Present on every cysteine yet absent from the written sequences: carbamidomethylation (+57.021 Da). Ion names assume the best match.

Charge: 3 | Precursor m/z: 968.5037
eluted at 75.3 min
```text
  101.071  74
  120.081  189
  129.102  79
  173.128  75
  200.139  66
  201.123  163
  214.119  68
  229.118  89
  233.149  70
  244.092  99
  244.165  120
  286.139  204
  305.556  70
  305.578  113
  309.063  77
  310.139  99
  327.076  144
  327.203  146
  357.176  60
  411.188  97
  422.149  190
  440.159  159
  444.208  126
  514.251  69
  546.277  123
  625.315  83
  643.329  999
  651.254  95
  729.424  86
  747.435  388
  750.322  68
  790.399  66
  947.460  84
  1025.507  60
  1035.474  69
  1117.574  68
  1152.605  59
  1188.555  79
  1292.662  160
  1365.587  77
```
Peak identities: no ion series assigned
Interpretation: unidentified

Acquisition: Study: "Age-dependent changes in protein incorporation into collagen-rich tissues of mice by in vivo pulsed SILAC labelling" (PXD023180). Taxon: Mus musculus. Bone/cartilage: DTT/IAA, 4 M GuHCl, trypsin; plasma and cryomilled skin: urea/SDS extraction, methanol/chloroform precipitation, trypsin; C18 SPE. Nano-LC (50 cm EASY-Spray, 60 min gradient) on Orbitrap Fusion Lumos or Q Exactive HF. Sample conditions: treatment: pulsed SILAC heavy lysine diet. Protease for the digest: trypsin. The spectra were recorded with HCD fragmentation.